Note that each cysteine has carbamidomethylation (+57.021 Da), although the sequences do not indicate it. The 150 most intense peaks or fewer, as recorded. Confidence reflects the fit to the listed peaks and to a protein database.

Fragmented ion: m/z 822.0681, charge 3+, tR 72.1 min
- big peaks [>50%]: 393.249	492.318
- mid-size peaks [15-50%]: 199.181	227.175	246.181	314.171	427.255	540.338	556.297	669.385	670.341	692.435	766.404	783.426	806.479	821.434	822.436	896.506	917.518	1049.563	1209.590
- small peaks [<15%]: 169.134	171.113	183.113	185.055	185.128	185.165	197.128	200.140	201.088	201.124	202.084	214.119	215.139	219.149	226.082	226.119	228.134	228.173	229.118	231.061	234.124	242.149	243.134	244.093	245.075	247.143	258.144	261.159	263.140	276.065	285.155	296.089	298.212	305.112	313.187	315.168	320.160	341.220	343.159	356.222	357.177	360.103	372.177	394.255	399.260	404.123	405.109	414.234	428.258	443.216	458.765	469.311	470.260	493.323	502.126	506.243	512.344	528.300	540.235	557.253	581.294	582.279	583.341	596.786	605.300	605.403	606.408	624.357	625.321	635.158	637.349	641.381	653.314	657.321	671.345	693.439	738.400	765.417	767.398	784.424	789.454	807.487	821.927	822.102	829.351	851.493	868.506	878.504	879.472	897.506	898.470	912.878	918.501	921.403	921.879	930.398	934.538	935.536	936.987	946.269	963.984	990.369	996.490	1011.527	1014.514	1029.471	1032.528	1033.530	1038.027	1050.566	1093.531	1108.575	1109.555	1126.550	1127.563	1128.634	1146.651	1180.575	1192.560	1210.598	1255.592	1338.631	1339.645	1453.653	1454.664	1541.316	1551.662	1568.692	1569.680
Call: ILAELENIDDECDQNSIVFVK
Conf.: 0.99
Mods: only the fixed ones; Elemental formula: C106H170N26O39S; Matched intensity: 76%; Bond coverage: 18 of 20; From protein: Thioredoxin domain-containing protein (PSYICH_LOCUS13822, A0A9P0DBS1); Location: 499-519; Organism: Psylliodes chrysocephalus
Ion assignments:
- 393.249: y3
- 492.318: y4
- 427.255: b4
- 199.181: a2
- 246.181: y2
- 227.175: b2
- 1049.563: y9
- 783.426: b7
- 806.479: y7
- 692.435: y6
- 896.506: b8
- 1209.590: y10
- 314.171: int(LAE)
- 669.385: b6
- 766.404: b7-NH3
- 540.338: b5
- 917.518: y8-NH3
- 934.538: y8
- 394.255: y3 iso1
- 298.212: b3
- 244.093: int(EN)
- 1050.566: y9 iso1
- 897.506: b8 iso1
- 605.403: y5
- 807.487: y7 iso1
- 360.103: int(DDE)
- 1568.692: y13
- 1210.598: y10 iso1
- 219.149: int(VF-CO)
- 200.140: int(NI-CO)
- 784.424: b7 iso1
- 247.143: int(VF)
- 357.177: int(LEN)
- 245.075: int(DE)
- 201.088: int(AE)
- 493.323: y4 iso1
- 693.439: y6 iso1
- 276.065: int(CD)
- 443.216: int(AELE)
- 243.134: int(EL)
- 1453.653: y12
- 399.260: a4
- 512.344: a5
- 1126.550: b10
- 1032.528: y9-NH3
- 228.134: int(NI)
- 1011.527: b9
- 404.123: int(CDQ)
- 605.300: y10++
- 231.061: int(DD)
- 201.124: int(SI)
- 315.168: int(NSI)
- 1192.560: y10-NH3
- 1255.592: b11
- 879.472: b8-NH3
- 935.536: y8 iso1
- 428.258: b4 iso1
- 185.128: int(LA)
- 606.408: y5 iso1
- 197.128: y3++
- 789.454: y7-NH3
- 343.159: int(NID)
- 596.786: y10-NH3++
- 226.082: int(EN-H2O)
- 215.139: int(EL-CO)
- 1338.631: y11
- 765.417: b7-H2O
- 470.260: int(LENI)
- 458.765: y8-H2O++
- 1033.530: y9-NH3 iso1
- 1339.645: y11 iso1
- 405.109: int(DEC)
- 1127.563: b10 iso1
- 414.234: int(NSIV)
- 1551.662: y13-NH3
- 1454.664: y12 iso1
- 229.118: int(ID)
- 372.177: int(ELE)
- 878.504: b8-H2O
- 183.113: int(SI-H2O)

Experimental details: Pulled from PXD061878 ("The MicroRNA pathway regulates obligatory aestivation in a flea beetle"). The analysed material came from Psylliodes chrysocephalus. Conditions of this sample: material: whole body, adult females (pool of 4). Proteins were cut into peptides with trypsin. Spectra were recorded on Q Exactive using HCD fragmentation.